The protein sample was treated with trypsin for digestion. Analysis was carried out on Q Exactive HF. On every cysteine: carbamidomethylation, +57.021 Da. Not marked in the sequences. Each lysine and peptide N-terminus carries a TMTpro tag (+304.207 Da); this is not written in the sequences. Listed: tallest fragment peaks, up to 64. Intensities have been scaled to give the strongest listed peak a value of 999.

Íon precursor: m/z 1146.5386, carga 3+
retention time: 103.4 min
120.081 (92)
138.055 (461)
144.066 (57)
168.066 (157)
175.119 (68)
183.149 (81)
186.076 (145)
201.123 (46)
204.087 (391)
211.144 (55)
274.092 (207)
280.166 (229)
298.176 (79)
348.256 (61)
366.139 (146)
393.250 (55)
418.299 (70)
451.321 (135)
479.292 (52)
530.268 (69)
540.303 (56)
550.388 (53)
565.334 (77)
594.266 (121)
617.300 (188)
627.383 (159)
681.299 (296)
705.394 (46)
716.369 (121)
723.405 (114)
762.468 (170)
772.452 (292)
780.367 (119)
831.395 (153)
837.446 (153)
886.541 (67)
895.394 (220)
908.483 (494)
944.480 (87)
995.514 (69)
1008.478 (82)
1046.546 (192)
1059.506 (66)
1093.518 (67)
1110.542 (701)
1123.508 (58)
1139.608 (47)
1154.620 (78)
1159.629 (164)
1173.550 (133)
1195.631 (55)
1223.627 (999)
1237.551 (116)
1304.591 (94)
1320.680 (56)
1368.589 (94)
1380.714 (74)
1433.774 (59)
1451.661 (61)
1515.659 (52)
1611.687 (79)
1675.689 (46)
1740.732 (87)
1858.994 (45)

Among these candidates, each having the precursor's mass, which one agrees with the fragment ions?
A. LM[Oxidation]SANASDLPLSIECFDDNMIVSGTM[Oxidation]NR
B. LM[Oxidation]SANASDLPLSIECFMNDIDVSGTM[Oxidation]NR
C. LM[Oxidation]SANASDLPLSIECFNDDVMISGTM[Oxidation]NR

B, peptide LM[Oxidation]SANASDLPLSIECFMNDIDVSGTM[Oxidation]NR. Compare the matched b and y ions: 17 for A, 21 for B and 16 for C.

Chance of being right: 99%
Fragment matches:
F immonium 120.08
y1 175.12
internal LP-CO 183.15
internal LS 201.12
internal LP 211.14
internal PLS-H2O 280.17
internal PLS 298.18
b1 418.30
y5-CH4SO 530.27
internal PLSIE 540.30
b2 565.33
y5 594.27
y6-CH4SO 617.30
y6 681.30
b4-H2O 705.39
y7-CH4SO 716.37
b4 723.41
y7 780.37
y8-CH4SO 831.40
b5 837.45
y8 895.39
b6 908.48
y9-CH4SO 944.48
b7 995.51
y9 1008.48
b8-CH4SO 1046.55
y10-CH4SO 1059.51
b8-NH3 1093.52
b8 1110.54
y10 1123.51
b9-CH4SO 1159.63
y11-CH4SO 1173.55
a9 1195.63
b9 1223.63
y11 1237.55
y12-CH4SO 1304.59
b10 1320.68
y12 1368.59
b11 1433.77
y13-CH4SO 1451.66
y13 1515.66
y14-CH4SO 1611.69
y14 1675.69
y15-CH4SO 1740.73